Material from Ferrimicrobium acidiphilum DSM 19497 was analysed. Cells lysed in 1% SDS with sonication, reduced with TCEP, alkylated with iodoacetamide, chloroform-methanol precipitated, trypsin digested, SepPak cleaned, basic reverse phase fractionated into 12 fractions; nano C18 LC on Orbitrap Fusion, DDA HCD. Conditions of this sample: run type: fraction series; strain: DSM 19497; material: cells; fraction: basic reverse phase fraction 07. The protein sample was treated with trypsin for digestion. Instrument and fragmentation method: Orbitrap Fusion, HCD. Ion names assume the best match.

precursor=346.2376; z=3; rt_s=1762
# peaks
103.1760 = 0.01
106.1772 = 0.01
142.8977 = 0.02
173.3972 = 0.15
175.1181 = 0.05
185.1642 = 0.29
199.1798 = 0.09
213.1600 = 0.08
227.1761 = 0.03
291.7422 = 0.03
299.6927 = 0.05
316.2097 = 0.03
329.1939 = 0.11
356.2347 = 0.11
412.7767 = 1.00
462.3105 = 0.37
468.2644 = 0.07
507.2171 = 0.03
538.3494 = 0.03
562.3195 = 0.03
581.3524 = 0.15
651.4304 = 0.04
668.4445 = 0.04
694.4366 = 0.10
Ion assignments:
  175.1181 y1
  329.1939 y3
  299.6927 y5^2+
  356.2347 y6^2+
  412.7767 y7^2+
  462.3105 y8^2+
  213.1600 b2
  468.2644 y4-NH3
  581.3524 y5-NH3
  694.4366 y6-NH3
  185.1642 a2
  199.1798 int(LL-CO)
  227.1761 int(LL)
Best match: LVLLIRPGR
Confidence: high
Molecular formula: C48H89N15O10; Calculated mass: 1035.6917 Da; Precursor mass error: -0.7 ppm; Share of listed intensity explained: 86%; Bond coverage: 6 of 8; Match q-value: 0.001; Species: Ferrimicrobium acidiphilum; Observed mass: 1035.691 Da; Order not shown by the fragments: I5-R6, P7-G8